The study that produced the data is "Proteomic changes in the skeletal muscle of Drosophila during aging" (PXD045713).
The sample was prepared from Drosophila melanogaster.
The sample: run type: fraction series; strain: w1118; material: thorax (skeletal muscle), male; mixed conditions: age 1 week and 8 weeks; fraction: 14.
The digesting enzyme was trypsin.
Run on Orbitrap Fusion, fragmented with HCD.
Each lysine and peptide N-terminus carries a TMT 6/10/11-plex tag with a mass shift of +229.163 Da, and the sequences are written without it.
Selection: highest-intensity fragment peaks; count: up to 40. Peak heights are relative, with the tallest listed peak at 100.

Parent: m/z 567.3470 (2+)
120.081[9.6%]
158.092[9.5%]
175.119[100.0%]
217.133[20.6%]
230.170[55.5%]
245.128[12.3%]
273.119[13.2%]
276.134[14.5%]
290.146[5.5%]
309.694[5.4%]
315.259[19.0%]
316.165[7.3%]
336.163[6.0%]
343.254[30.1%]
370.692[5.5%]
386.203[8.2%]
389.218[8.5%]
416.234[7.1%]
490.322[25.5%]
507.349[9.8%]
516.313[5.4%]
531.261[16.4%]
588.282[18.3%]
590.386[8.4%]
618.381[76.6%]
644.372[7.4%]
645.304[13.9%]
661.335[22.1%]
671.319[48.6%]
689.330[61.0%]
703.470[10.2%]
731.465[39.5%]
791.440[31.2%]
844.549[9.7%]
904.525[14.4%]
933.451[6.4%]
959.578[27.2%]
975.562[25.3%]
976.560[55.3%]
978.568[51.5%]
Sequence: LFQILDR
Conf.: secure
Mods: only the fixed ones | Chemical formula: C50[13C]4H89N12[15N]O13 | Precursor mass error: -1.1 ppm | Share of listed intensity explained: 56% | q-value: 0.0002 | Protein match: Multidrug resistance protein homolog 65 (Mdr65, Q00748) | Precursor neutral mass: 1132.679 Da
Assignments: imm(F) = 120.081 | y1-NH3+ = 158.092 | y1+ = 175.119 | tag ion = 230.170 | y2-NH3+ = 273.119 | internal FQ = 276.134 | y2+ = 290.146 | a1+ = 315.259 | b1+ = 343.254 | y3-NH3+ = 386.203 | internal FQI = 389.218 | b2+ = 490.322 | y4+ = 516.313 | a3+ = 590.386 | b3+ = 618.381 | y5+ = 644.372 | a4+ = 703.470 | b4+ = 731.465 | y6+ = 791.440 | b5+ = 844.549 | b6+ = 959.578